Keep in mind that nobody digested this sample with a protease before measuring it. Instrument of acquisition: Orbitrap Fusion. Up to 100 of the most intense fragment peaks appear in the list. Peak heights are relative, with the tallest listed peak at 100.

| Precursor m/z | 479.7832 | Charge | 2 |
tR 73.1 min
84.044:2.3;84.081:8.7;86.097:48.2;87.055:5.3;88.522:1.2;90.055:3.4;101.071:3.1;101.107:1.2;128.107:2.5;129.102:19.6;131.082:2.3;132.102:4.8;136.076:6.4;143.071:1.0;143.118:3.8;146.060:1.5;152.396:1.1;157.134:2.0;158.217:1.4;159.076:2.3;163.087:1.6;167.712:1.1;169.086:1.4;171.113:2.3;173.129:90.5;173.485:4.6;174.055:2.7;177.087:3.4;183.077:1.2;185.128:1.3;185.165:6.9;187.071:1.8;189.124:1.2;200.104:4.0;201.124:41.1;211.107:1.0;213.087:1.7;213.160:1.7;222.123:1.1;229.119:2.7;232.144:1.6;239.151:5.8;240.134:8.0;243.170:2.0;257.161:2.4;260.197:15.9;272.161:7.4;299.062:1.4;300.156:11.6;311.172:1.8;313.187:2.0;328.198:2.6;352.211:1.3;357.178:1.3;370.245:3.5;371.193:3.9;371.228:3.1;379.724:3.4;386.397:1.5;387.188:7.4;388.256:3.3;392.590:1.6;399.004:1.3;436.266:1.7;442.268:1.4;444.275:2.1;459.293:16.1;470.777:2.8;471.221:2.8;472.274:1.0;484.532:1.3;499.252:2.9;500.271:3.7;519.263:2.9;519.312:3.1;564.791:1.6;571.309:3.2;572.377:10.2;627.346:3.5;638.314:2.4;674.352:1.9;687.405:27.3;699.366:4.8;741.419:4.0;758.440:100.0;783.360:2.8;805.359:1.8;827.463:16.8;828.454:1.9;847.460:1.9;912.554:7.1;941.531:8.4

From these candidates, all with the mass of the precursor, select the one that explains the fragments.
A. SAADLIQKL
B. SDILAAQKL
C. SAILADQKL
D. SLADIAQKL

D, sequence SLADIAQKL. Matches (b and y ions) = 8 for A, 9 for B, 10 for C and 16 for D.

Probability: 99%
Fragment annotation: {"y1": 132.102, "y2": 260.197, "y3": 388.256, "y4": 459.293, "y5": 572.377, "y6": 687.405, "y7": 758.440, "y7^2": 379.724, "y8^2": 436.266, "b2": 201.124, "b3": 272.161, "b4": 387.188, "b5": 500.271, "b6": 571.309, "b7": 699.366, "b8": 827.463, "y2-17": 243.170, "y3-18": 370.245, "y3-17": 371.228, "y4-17": 442.268, "y7-17": 741.419, "a2": 173.129, "a5": 472.274, "p-18^2": 470.777, "int(LA-28)": 157.134, "int(AD-28)": 159.076, "int(LA)": 185.128, "int(AD)": 187.071, "int(AQ)": 200.104, "int(DI)": 229.119, "int(QK)": 257.161, "int(LAD)": 300.156, "int(IAQ)": 313.187, "int(AQK)": 328.198, "int(ADIA)": 371.193, "imm(Q-17)": 84.044, "imm(K-17)": 84.081, "imm(L/I)": 86.097, "imm(Q)": 101.071, "imm(K)": 101.107}